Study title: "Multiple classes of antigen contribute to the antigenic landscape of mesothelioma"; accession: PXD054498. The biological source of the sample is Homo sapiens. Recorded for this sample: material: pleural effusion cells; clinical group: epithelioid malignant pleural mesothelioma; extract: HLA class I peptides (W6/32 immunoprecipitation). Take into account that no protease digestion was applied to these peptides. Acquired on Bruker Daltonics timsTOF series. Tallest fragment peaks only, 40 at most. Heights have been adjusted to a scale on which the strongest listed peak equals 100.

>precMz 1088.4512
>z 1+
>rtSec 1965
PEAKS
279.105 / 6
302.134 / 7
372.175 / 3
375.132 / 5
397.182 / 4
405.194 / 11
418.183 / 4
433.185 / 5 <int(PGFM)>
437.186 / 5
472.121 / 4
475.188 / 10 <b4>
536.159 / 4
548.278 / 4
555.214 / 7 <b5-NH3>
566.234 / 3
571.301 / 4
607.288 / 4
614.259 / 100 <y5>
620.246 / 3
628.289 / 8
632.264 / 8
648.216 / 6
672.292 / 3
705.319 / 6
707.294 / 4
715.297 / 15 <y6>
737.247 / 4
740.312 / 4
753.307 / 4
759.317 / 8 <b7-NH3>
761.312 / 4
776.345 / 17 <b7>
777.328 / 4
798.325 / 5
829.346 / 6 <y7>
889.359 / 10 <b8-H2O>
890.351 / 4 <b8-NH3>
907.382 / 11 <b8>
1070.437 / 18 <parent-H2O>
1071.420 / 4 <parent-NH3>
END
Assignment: MQNTPGFMY
Conf.: high
Other possibilities: none found
Modifications: none | Elemental formula: C48H69N11O14S2 | Theoretical neutral mass: 1087.4467 Da | Precursor error: -2.5 ppm | Bond coverage: 5 of 8 | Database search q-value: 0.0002 | Source protein: ATP-dependent RNA helicase DDX18 (DDX18, Q9NVP1) | Residues: 316-324 | Protein's organism: Homo sapiens | Observed mass: 1087.444 Da | Order taken from the database: M1-Q2, P5-F7